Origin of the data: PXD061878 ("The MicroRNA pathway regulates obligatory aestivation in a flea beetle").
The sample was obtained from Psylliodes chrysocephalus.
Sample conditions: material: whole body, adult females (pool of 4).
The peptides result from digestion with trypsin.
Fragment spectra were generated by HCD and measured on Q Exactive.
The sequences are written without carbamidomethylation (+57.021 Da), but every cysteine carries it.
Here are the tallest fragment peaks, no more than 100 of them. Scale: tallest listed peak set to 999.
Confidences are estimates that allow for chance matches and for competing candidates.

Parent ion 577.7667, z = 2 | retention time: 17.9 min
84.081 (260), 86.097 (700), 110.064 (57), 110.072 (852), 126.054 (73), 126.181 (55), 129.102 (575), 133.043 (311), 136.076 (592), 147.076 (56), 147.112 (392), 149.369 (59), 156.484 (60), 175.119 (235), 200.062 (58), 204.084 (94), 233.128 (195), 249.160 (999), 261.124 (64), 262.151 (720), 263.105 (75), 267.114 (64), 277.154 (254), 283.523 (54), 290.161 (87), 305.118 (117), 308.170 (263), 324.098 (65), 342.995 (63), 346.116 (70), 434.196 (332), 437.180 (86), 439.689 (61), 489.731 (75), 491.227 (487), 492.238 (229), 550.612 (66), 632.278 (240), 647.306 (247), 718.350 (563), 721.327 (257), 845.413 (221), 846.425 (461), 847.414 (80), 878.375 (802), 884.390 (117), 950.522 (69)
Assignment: IYCANVGDSR
Confidence in the match: confident
Could also be: none
Error: +0.2 ppm
Share of listed intensity explained: 53%
Protein: protein-serine/threonine phosphatase (PSYICH_LOCUS3248, A0A9P0CF31)
Protein positions: 129-138
Species: Psylliodes chrysocephalus
Observed mass: 1153.519 Da
Residues whose order the peaks leave open: I1-Y2, N5-V6, G7-D8
Annotated peaks: 175.119 [y1] | 262.151 [y2] | 434.196 [y4] | 647.306 [y6] | 718.350 [y7] | 878.375 [y8] | 439.689 [y8(2+)] | 277.154 [b2] | 437.180 [b3] | 721.327 [b6] | 249.160 [a2] | 324.098 [int. YC] | 346.116 [int. CAN] | 86.097 [imm. L/I] | 133.043 [imm. C(cam)] | 136.076 [imm. Y]